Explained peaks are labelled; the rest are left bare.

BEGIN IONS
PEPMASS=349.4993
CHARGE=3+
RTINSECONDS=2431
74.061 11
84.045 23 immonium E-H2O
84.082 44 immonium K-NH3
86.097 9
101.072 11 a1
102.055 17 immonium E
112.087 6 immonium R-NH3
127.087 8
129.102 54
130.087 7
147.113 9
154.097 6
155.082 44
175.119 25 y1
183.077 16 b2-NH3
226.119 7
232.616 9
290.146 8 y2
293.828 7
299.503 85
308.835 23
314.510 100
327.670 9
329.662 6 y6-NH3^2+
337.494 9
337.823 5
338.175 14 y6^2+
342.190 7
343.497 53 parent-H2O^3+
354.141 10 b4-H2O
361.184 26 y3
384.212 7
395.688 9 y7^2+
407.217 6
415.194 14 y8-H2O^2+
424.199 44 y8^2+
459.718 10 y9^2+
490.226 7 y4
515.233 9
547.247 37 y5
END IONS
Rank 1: QAGDKGEADR
Est. probability: 0.99
Modified residues: none | Calculated monoisotopic mass: 1045.4789 Da | Bond coverage: 9 of 9 | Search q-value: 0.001 | Observed mass: 1045.476 Da | Cleavage: one end was not made by the enzyme | Order taken from the database: none

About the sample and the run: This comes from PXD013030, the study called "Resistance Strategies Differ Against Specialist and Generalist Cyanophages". Sample details: organism: Synechococcus; treatment: cyanophage infection. Protease used: trypsin. The instrument was Q Exactive, and the fragmentation method was HCD.